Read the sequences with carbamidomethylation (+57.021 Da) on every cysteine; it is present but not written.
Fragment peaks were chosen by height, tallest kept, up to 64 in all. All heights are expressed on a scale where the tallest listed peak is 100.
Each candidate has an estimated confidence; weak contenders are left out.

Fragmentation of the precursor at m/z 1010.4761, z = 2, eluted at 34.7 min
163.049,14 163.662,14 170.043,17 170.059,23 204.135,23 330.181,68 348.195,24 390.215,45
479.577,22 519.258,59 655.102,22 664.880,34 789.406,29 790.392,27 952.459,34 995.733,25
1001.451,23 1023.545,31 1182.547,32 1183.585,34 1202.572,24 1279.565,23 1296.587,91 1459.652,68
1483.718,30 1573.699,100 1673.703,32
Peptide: VTFVNYNTEYNGVEWGK (confident, 99%)
Chemical formula: C93H130N22O29
Monoisotopic mass: 2018.9374 Da
Share of listed intensity explained: 59%
Bonds covered: 9 of 16
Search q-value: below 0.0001
Protein match: Periplasmic binding protein domain-containing protein (FEAC_28220, A0A0D8FQN3)
Location: 172-188
Organism: Ferrimicrobium acidiphilum
Specificity: one end was not made by the enzyme
Peak identities: y2 (204.135), b3-18 (330.181), b3 (348.195), y3 (390.215), y4 (519.258), y8 (952.459), y10 (1182.547), y11-17 (1279.565), y11 (1296.587), y12 (1459.652), y13 (1573.699)

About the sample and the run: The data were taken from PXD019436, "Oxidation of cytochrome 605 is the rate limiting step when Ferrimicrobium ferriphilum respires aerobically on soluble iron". Taxon: Ferrimicrobium acidiphilum DSM 19497. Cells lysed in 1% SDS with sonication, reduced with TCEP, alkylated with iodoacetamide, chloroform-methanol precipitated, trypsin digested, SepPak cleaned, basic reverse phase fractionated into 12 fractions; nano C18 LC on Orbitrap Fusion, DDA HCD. The digest was prepared with trypsin. Note that the data were acquired on Orbitrap Fusion with HCD fragmentation.